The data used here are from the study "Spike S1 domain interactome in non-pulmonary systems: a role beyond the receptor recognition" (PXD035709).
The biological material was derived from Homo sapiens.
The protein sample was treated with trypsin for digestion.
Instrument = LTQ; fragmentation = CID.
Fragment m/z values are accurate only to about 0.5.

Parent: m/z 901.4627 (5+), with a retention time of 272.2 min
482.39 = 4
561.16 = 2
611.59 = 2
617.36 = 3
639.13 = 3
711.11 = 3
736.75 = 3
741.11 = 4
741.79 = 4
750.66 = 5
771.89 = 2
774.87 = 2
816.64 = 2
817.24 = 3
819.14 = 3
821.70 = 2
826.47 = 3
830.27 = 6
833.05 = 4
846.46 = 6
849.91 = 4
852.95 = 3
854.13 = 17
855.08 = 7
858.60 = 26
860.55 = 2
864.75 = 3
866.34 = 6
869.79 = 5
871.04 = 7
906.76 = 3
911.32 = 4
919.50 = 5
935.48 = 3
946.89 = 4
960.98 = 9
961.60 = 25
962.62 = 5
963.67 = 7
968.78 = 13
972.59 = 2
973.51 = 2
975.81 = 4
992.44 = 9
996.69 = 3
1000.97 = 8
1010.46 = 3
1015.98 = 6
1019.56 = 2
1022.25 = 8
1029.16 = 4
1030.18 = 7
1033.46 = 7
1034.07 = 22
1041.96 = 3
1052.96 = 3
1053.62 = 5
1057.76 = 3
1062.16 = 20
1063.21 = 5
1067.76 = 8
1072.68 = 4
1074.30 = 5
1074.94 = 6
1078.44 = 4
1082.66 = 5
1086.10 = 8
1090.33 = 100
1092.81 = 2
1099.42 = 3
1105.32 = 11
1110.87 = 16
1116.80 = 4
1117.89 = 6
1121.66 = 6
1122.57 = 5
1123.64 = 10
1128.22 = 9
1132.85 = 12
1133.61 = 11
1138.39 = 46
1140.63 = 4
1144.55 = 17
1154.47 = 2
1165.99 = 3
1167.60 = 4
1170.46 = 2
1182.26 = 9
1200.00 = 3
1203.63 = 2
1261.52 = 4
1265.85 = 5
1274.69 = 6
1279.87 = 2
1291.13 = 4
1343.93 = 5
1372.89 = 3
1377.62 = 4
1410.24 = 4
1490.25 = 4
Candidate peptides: unassigned
Measured neutral mass: 4502.277 Da